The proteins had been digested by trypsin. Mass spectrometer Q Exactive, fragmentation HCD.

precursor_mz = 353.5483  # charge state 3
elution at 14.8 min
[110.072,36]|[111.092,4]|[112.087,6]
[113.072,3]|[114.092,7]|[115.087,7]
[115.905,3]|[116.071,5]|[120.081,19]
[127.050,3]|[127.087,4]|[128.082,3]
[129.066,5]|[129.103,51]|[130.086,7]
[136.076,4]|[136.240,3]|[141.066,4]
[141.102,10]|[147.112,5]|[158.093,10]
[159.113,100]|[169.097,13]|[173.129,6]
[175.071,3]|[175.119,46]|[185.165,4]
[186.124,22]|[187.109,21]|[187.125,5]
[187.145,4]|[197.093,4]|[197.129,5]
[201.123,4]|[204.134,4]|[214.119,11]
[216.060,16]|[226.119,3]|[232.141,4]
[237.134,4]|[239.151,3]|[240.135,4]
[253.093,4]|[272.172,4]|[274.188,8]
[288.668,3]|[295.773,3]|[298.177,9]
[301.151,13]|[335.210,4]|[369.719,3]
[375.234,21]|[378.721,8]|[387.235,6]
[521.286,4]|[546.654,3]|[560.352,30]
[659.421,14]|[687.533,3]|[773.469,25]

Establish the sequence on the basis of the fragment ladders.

Precursor m/z 353.5483, charge 3+, neutral mass 1057.623 Da.

For the y series, read from the C-terminus and start from water plus a proton (19.018):
y1 175.119: +156.101 = R
y2 274.188: +99.069 = V
y3 375.234: +101.046 = T
y4 560.352: +185.118 = K(+57.02)
y5 659.421: +99.069 = V
y6 773.469: +114.048 = N
End of the y ladder to MH+: 285.16 = maybe E + R, or V + W; order not shown

Result: [285.16 Da]NVK(+57.02)TVR, incomplete where a mass is shown.

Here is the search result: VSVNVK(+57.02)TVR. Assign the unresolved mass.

285.16: VSV, 285.169 by calculation
The peptide's calculated mass is 1057.624 Da.

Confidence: 90%
What each peak is: [(159.113, "a2"), (175.119, "y1"), (560.352, "y4"), (773.469, "y6"), (186.124, "internal VN-28"), (375.234, "y3"), (187.109, "b2"), (659.421, "y5"), (301.151, "internal SVN"), (169.097, "b2-18"), (214.119, "internal VN"), (158.093, "y1-17"), (274.188, "y2"), (378.721, "y6-17^2+"), (173.129, "internal TV-28"), (387.235, "y6^2+"), (112.087, "imm. R-17"), (201.123, "internal TV")]